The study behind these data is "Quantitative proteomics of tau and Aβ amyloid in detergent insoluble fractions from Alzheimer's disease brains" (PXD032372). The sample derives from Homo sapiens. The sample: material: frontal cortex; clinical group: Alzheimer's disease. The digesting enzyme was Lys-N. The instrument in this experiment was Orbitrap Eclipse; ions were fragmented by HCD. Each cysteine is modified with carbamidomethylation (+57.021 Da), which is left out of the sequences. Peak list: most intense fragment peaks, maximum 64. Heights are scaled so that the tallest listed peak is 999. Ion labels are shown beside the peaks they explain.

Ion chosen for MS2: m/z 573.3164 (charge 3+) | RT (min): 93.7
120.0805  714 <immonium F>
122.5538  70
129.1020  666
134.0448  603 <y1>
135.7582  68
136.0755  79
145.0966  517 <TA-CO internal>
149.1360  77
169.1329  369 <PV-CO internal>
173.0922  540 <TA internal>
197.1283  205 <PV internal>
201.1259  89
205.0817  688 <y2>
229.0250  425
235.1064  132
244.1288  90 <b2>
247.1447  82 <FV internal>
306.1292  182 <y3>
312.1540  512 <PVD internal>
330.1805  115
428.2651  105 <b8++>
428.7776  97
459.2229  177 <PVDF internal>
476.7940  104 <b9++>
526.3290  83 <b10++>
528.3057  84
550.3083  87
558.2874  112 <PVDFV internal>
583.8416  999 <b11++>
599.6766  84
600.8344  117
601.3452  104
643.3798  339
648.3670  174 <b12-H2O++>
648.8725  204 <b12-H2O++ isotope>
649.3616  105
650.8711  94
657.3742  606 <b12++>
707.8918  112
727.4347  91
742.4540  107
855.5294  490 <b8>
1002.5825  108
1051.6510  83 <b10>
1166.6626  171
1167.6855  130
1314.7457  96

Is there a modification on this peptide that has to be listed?
Yes, list deamidation on N2.

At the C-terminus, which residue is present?
D, aspartate.

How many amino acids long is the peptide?
16 amino acid residues.

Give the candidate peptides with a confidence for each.
KN[+0.9840]GVKITLPVDFVTAD
Probability: 98%

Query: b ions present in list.
b2, b8, b9, b10, b11 and b12.

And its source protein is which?
Phosphoglycerate kinase 1 (PGK1, P00558), residues 275 to 290.